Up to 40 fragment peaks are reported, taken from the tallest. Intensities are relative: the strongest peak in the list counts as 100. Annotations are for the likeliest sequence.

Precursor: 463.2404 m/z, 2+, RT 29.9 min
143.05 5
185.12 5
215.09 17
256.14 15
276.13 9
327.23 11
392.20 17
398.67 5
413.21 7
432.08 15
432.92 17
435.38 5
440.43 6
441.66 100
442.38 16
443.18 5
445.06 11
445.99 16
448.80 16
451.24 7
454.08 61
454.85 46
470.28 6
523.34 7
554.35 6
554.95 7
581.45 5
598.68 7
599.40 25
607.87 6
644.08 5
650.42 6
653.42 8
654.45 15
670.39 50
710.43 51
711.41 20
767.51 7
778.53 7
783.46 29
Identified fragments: {"p-H2O++": 454.08, "y6": 670.39, "y7": 783.46, "y5": 599.40, "y7++": 392.20, "b2": 256.14, "b3": 327.23, "y2": 276.13, "y6-NH3": 653.42, "b7": 778.53, "y3": 413.21, "y4": 470.28, "b6": 650.42, "y5-H2O": 581.45, "b1": 143.05}
Proposed sequence: (+43.01)-VLAEGHKE
Match confidence: 0.80
Other candidates: none found
Precursor neutral mass: 924.466 Da

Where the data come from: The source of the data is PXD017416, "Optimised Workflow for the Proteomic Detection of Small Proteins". Sample species: Bacillus subtilis subsp. subtilis str. 168. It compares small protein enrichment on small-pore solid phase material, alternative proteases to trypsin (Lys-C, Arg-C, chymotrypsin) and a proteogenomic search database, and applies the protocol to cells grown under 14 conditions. Experimental condition: strain: 168 trp+; material: cells; extract: Lys-C digest; method: LTQ Orbitrap Elite, CID. Digestion protease: trypsin. The experiment used CID for fragmentation. Fragment m/z values are accurate only to about 0.5.